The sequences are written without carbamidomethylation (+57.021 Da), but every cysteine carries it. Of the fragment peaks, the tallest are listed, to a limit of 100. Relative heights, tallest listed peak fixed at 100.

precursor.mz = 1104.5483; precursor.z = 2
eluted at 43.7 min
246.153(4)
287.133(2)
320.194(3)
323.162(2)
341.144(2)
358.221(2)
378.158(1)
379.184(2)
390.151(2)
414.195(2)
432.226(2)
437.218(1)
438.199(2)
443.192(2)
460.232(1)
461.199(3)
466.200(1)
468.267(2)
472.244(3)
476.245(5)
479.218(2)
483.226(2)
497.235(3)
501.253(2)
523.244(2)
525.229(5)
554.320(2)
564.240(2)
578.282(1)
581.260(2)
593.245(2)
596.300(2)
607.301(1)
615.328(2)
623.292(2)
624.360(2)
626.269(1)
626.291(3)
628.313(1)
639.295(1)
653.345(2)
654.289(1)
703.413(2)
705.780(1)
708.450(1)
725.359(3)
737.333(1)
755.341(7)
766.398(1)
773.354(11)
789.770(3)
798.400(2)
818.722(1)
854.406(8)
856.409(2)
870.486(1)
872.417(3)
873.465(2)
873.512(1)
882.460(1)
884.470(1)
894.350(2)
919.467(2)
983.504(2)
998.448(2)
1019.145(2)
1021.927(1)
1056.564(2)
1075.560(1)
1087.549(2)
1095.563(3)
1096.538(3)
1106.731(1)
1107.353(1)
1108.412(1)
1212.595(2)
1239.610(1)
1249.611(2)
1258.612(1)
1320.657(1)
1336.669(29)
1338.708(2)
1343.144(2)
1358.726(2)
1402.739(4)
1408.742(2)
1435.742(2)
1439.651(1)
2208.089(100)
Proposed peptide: FTFETFVPGPANEFAHAVAR
Confidence: fairly high
Theoretical neutral mass: 2207.0800 Da | Matched intensity: 58% | Backbone bonds with an ion: 7 of 19 | Protein: Chromosomal replication initiator protein DnaA (dnaA, B8GWW5) | Residues: 153-172 | Neutral mass: 2207.082 Da | Order taken from the database: F1-E4, G9-F14, A15-V18, A19-R20
Interpreted peaks: 246.153 is y2 +AR; 624.360 is y6; 1239.610 is y12; 1336.669 is y13 +P; 1435.742 is y14 +V; 525.229 is b4; 626.291 is b5 +T; 773.354 is b6 +F; 872.417 is b7 +V; 882.460 is y8-H2O; 755.341 is b6-H2O; 854.406 is b7-H2O; 497.235 is a4; 1095.563 is p-H2O++; 2208.089 is p

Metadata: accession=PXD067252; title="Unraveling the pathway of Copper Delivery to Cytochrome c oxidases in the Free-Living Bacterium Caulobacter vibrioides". Source organism: Caulobacter vibrioides NA1000. Conditions of this sample: strain: NA1000; material: whole cells. The proteins underwent trypsin digestion. Which instrument? timsTOF Pro.